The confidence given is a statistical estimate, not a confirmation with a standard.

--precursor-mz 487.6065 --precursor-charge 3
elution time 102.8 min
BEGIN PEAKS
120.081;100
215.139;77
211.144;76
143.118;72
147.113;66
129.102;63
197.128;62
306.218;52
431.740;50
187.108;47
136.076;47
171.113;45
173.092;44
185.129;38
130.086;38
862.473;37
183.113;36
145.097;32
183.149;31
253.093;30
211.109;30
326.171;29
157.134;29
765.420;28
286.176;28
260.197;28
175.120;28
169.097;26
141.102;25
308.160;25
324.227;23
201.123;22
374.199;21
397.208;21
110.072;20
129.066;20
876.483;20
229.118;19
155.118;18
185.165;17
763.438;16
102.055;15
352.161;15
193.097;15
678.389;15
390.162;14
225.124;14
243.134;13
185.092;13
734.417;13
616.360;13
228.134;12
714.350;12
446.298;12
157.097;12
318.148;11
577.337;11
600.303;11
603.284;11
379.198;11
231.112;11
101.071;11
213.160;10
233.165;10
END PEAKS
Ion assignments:
y1 +K	147.113
y2 +I	260.197
y3 +K[Carboxymethyl]	446.298
y4 +M	577.337
y5 +T	678.389
y6 +S	765.420
y7 +P	862.473
y7²⁺	431.740
b2 +EI	243.134
y1-H2O	129.102
y1-NH3	130.086
b2-H2O	225.124
b3-H2O	326.171
b4-H2O	397.208
a1	102.055
a2	215.139
int(ITA)	286.176
int(PSTMK[Carboxymethyl])	603.284
Possible peptides:
#1 EITALAPSTMK[Carboxymethyl]IK (moderate, 75%)
Measured neutral mass: 1459.798 Da

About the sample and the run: The study's record names Caenorhabditis elegans and Homo sapiens. The digest was prepared with trypsin. The peptide ions were fragmented by HCD; the mass spectrometer was Q Exactive HF.